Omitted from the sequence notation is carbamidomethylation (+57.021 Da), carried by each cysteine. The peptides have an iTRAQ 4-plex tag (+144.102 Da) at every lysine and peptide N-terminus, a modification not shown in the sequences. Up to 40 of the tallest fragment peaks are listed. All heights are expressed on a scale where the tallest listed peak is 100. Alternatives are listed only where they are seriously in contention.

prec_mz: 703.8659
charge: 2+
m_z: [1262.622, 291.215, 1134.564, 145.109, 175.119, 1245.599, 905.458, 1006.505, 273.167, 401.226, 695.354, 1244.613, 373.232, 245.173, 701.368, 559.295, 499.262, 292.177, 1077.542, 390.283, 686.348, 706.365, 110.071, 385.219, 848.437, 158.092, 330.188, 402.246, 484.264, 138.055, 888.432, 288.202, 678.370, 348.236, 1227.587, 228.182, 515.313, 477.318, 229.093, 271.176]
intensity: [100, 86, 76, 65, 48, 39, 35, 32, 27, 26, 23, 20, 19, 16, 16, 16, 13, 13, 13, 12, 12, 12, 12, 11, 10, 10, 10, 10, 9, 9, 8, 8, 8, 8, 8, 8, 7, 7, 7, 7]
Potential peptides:
1. QGATGFGQNNIR, confident
Mods: only the fixed ones; Chemical formula: C56[13C]3H95N20[15N]O19; Calculated monoisotopic mass: 1405.7184 Da; Bond coverage: 9 of 11; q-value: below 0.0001; Protein: 4-hydroxyphenylpyruvate dioxygenase-like protein (Hpdl, Q8K248); Residues: 344-355; Organism: Mus musculus; Observed mass: 1405.717 Da; Residues the ladder does not order: G7-N9
Fragment annotation: intact tag (145.109), y1-17 (158.092), y1 (175.119), internal-NN (229.093), a1 (245.173), y2-17 (271.176), b1 (273.167), y2 (288.202), b2 (330.188), a3 (373.232), y3-17 (385.219), b3 (401.226), y3 (402.246), b4-18 (484.264), y4-17 (499.262), b5 (559.295), a6 (678.370), precursor-17^2+ (695.354), y6 (701.368), b6 (706.365), y7 (848.437), y8-17 (888.432), y8 (905.458), y9 (1006.505), y10 (1077.542), y11 (1134.564)

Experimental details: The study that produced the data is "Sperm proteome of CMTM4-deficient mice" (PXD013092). Taxonomy: Mus musculus. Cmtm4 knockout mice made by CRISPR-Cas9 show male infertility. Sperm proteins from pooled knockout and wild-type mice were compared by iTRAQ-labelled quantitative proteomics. The sample: material: sperm; itraq mix: Cmtm4 knockout and wild type. Proteolysis: trypsin. Data were collected on Q Exactive.